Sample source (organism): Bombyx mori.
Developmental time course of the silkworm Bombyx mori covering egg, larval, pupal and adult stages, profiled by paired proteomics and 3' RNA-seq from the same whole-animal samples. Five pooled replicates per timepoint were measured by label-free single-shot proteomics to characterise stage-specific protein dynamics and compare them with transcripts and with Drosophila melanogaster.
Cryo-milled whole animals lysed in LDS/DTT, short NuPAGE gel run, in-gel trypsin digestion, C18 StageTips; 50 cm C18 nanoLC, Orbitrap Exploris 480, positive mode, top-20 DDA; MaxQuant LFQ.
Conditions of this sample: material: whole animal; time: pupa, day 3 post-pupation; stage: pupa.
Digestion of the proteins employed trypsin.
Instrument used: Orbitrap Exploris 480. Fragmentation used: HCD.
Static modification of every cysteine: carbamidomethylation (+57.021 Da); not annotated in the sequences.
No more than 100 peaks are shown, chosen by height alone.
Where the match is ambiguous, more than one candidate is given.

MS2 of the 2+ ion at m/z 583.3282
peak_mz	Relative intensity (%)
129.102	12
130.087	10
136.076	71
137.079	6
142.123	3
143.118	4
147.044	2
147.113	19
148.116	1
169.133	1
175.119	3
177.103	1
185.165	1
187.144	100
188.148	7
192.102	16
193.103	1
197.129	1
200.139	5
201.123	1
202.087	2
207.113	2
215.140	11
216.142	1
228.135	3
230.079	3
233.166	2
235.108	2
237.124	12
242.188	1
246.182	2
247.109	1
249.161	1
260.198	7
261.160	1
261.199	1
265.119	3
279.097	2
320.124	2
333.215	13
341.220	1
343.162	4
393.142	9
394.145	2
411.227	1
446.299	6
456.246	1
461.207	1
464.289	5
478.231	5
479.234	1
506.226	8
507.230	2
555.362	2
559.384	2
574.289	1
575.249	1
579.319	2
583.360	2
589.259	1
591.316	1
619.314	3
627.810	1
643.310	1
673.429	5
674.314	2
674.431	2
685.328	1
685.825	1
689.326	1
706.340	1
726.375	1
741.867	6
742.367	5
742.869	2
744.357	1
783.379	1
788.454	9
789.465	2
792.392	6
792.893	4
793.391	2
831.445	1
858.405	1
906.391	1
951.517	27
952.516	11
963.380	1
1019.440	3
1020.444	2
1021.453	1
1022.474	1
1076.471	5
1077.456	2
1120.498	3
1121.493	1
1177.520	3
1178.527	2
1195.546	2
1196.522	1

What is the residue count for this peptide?
The peptide is 10 residues long.

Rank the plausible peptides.
TIYDNLISVK, 99%

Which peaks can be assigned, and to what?
* 147.113 = y1
* 246.182 = y2
* 333.215 = y3
* 446.299 = y4
* 559.384 = y5
* 673.429 = y6
* 788.454 = y7
* 951.517 = y8
* 215.140 = b2
* 129.102 = y1-H2O
* 130.087 = y1-NH3
* 197.129 = b2-H2O
* 589.259 = b5-H2O
* 187.144 = a2
* 200.139 = int. NL-CO
* 201.123 = int. IS
* 228.135 = int. NL
* 230.079 = int. DN
* 279.097 = int. YD
* 341.220 = int. NLI
* 343.162 = int. DNL
* 393.142 = int. YDN
* 456.246 = int. DNLI
* 506.226 = int. IYDN
* 136.076 = imm Y
* 137.079 = imm Y isotope
* 148.116 = y1 isotope
* 188.148 = a2 isotope
* 216.142 = b2 isotope
* 394.145 = int. YDN isotope
* 507.230 = int. IYDN isotope
* 674.431 = y6 isotope
* 952.516 = y8 isotope

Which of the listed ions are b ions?
b2.